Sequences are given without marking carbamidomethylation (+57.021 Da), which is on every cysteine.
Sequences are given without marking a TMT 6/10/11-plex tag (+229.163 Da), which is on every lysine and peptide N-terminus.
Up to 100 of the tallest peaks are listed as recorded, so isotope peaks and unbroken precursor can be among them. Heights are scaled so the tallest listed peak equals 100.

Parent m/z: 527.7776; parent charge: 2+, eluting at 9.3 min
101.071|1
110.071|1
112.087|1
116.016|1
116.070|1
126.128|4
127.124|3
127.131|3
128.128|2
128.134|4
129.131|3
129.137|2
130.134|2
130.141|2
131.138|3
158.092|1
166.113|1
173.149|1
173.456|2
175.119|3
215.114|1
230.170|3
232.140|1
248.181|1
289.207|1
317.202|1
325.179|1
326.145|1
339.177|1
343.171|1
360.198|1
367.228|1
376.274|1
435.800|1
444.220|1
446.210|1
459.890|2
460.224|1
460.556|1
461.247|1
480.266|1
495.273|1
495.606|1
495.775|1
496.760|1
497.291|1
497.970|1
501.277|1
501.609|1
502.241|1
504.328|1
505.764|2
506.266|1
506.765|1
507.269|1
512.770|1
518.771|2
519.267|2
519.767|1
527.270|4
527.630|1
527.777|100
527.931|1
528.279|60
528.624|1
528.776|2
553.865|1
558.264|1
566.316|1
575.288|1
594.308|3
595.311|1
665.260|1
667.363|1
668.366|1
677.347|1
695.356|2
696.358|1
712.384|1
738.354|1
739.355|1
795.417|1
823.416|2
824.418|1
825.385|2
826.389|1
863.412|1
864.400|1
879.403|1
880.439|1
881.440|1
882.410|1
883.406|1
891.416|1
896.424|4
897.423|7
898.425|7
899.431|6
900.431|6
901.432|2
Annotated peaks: 175.119 y1+ +R, 232.140 y2+ +G, 360.198 y3+ +Q, 461.247 y4+ +T, 575.288 y5+ +N, 738.354 y6+ +Y, 317.202 b1+ +S, 480.266 b2+ +Y, 594.308 b3+ +N, 695.356 b4+ +T, 823.416 b5+ +Q, 880.439 b6+ +G, 158.092 y1-NH3+, 215.114 y2-NH3+, 343.171 y3-NH3+, 444.220 y4-NH3+, 558.264 y5-NH3+, 677.347 b4-H2O+, 863.412 b6-NH3+, 289.207 a1+, 566.316 a3+, 667.363 a4+, 795.417 a5+, 518.771 parent-H2O++, 519.267 parent-NH3++, 527.777 parent++, 101.071 imm. Q, 112.087 imm. R-NH3, 230.170 cleaved tag, 126.128 reporter, 127.124 reporter, 127.131 reporter, 128.128 reporter, 128.134 reporter, 129.131 reporter, 129.137 reporter, 130.134 reporter, 130.141 reporter, 131.138 reporter, 519.767 parent-NH3++ isotope, 528.279 parent++ isotope, 528.776 parent++ 2nd isotope, 595.311 b3+ isotope, 668.366 a4+ isotope, 696.358 b4+ isotope, 739.355 y6+ isotope, 824.418 b5+ isotope, 881.440 b6+ isotope
Sequence: SYNTQGR - firm, 99%
Modifications: only the fixed ones; Chemical formula: C41[13C]4H72N13[15N]O15; Calculated monoisotopic mass: 1053.5406 Da; Error: +0.0 ppm; Intensity explained: 77%; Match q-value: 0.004; Taxon: Homo sapiens; Neutral mass: 1053.541 Da; Specificity: one end was not made by the enzyme; Order not shown by the fragments: none

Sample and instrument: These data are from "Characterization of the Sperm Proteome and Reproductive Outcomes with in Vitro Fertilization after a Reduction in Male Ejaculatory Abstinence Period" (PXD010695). The sample is from Homo sapiens. The peptides result from digestion with trypsin. How were the spectra acquired? On Orbitrap Fusion, using HCD.